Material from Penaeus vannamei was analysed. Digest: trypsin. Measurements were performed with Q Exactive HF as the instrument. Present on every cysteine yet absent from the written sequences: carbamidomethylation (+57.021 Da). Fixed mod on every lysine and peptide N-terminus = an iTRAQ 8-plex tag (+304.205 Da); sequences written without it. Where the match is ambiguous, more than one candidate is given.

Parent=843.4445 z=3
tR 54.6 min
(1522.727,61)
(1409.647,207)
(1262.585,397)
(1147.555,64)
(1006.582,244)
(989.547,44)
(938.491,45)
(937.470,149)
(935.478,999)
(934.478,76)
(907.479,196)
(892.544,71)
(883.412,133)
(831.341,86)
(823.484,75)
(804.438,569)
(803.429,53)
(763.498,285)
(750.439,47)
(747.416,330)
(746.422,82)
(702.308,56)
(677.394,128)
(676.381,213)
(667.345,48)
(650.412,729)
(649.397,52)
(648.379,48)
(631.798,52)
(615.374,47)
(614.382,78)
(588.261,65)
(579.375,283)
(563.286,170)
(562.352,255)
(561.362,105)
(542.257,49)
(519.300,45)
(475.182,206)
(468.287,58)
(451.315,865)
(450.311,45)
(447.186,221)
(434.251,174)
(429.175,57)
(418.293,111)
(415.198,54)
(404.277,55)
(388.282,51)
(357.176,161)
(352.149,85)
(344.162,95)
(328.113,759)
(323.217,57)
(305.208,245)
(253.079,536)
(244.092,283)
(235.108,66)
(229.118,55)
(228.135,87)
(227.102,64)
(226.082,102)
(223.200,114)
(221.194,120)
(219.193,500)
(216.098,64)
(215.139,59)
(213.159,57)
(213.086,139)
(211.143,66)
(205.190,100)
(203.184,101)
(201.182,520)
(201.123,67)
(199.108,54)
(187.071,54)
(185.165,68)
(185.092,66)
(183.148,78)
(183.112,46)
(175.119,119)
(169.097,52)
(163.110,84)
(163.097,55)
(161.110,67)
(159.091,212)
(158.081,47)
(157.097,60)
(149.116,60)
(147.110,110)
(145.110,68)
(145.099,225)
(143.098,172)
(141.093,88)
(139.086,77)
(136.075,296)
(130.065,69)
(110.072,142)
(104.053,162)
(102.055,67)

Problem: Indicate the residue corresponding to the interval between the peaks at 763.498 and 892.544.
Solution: The observed gap, 129.046, agrees with the residue mass of glutamate (E), 129.043.

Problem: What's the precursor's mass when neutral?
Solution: By the relation M = (m/z − 1.00728) × 3, M is 2527.312 Da.

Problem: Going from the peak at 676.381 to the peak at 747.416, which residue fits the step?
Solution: Observed difference: 71.035. Matching residue: alanine (A). Residue mass: 71.037.

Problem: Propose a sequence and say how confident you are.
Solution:
- EELAGMPDDFINELAQK 99%

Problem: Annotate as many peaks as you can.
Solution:
m/z 935.478: b6
m/z 451.315: y1
m/z 328.113: int PDD
m/z 650.412: y3
m/z 804.438: b5
m/z 1262.585: b9
m/z 747.416: b4
m/z 763.498: y4
m/z 579.375: y2
m/z 562.352: y2-NH3
m/z 1006.582: y6
m/z 676.381: b3
m/z 1409.647: b10
m/z 475.182: int PDDF
m/z 907.479: a6
m/z 434.251: b1
m/z 104.053: imm(M)
m/z 357.176: int INE
m/z 561.362: y2-H2O
m/z 892.544: y5
m/z 102.055: imm(E)
m/z 588.261: int PDDFI
m/z 1147.555: b8
m/z 1522.727: b11
m/z 702.308: int PDDFIN
m/z 648.379: a3
m/z 989.547: y6-NH3

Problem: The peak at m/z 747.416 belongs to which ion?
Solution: m/z 747.416 corresponds to b4, i.e. the first 4 residues (EELA), charge 1+.

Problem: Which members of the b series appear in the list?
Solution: b1, b3, b4, b5, b6, b8, b9, b10 and b11.

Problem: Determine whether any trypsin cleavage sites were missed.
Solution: It has none.